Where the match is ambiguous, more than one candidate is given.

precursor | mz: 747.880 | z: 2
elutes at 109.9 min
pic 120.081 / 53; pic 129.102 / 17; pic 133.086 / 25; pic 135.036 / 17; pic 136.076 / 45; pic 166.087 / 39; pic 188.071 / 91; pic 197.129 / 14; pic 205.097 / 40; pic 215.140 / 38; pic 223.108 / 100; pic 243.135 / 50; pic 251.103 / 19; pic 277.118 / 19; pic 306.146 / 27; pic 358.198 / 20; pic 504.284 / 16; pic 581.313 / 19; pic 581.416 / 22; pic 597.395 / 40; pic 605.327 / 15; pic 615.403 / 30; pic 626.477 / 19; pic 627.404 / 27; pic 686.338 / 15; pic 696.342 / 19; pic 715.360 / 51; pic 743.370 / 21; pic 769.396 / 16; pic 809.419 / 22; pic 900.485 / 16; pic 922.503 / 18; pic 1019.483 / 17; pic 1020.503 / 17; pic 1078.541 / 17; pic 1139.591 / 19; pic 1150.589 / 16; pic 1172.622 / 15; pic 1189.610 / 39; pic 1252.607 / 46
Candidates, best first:
- IENSELLDKFTW (prob. 0.99)
Calculated mass: 1493.7402 Da
Explained intensity: 34%
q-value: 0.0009
Residues whose order the peaks leave open: I1-E2, N3-E5, K9-F10
Peak annotations: 205.097 = y1 | 306.146 = y2 | 581.313 = y4 | 696.342 = y5 | 809.419 = y6 | 922.503 = y7 | 1252.607 = y10 | 243.135 = b2 | 686.338 = b6 | 1189.610 = b10 | 215.140 = a2 | 504.284 = internal-LDKF | 120.081 = immonium F

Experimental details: Source species: Homo sapiens. Conditions of this sample: material: primary tumor tissue (sigmoid colon); clinical group: colon adenocarcinoma; extract: HLA class I peptides (W6/32 immunoprecipitation). Proteolytic digestion was not part of the sample preparation. Which instrument? Orbitrap Ascend.